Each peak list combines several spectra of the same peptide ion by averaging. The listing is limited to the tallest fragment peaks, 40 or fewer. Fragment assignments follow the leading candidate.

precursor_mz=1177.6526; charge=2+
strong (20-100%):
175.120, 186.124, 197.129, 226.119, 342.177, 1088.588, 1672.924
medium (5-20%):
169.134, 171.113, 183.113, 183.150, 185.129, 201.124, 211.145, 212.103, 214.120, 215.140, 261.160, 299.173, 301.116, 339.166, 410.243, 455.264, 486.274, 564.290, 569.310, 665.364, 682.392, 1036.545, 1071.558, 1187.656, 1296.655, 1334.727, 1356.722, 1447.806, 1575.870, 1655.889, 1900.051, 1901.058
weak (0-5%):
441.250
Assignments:
175.120 → y1 +R
564.290 → y4 +NQF
1088.588 → y9
1187.656 → y10 +V
1334.727 → y11 +F
1447.806 → y12 +L
1575.870 → y14 +GA
1672.924 → y15 +P
1900.051 → y17 +NL
214.120 → b2 +NV
342.177 → b3 +Q
455.264 → b4 +I
569.310 → b5 +N
682.392 → b6 +L
1071.558 → y9-NH3
1655.889 → y15-NH3
665.364 → b6-NH3
186.124 → a2
169.134 → VP-CO internal
183.113 → SL-H2O internal
183.150 → LP-CO internal
185.129 → AL internal
197.129 → VP internal
201.124 → SL internal
211.145 → LP internal
212.103 → PN internal
226.119 → PGA internal
261.160 → LF internal
486.274 → PGALF internal
1901.058 → y17 isotope
Top candidate: NVQINLPGALFVPNSLLNQFR
Confidence: 0.99
Modifications: none
Chemical formula: C108H172N30O29
Calculated monoisotopic mass: 2353.2906 Da
Cleavages seen: 12 of 20
Residues the ladder does not order: N1-V2, G8-A9, P13-L17, N18-F20

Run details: The sample was sourced from Escherichia coli. Fragmentation type: HCD.